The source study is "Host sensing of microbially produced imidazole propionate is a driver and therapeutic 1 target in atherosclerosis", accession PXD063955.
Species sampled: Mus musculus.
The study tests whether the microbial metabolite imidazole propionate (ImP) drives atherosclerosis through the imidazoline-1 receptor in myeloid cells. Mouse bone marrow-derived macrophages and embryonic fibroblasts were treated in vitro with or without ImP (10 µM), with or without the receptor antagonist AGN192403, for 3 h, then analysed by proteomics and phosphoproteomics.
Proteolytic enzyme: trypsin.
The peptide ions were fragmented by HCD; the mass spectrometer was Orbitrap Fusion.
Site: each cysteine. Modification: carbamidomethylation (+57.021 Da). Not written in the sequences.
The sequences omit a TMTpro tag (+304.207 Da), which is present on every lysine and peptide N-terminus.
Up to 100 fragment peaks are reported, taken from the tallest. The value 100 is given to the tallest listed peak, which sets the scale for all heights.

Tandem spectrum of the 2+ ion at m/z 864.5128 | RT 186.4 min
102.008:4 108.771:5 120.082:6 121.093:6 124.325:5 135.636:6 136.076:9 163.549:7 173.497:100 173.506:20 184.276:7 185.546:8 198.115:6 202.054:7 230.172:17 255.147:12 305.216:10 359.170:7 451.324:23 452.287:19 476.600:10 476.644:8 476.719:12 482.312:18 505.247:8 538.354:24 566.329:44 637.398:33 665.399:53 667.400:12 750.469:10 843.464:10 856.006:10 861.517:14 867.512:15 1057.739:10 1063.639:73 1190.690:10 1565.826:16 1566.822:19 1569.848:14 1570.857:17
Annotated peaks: 1063.639 (y7+), 665.399 (b3+), 566.329 (b2+), 637.398 (a3+), 538.354 (y2+), 451.324 (y1+), 452.287 (b1+), 867.512 (y5+), 861.517 (b5+), 667.400 (y3+), 856.006 (p-NH3++), 305.216 (intact tag), 1190.690 (b8+), 120.082 (imm. F)
Candidate: FNVPVSLESK, secure
Elemental formula: C67[13C]14H132N14[15N]4O22; Bonds covered: 7 of 9; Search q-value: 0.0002; Source protein: SAP domain-containing ribonucleoprotein (Sarnp, Q9D1J3); Protein positions: 110-119; Precursor neutral mass: 1727.011 Da; Order not shown by the fragments: P4-V5, S6-L7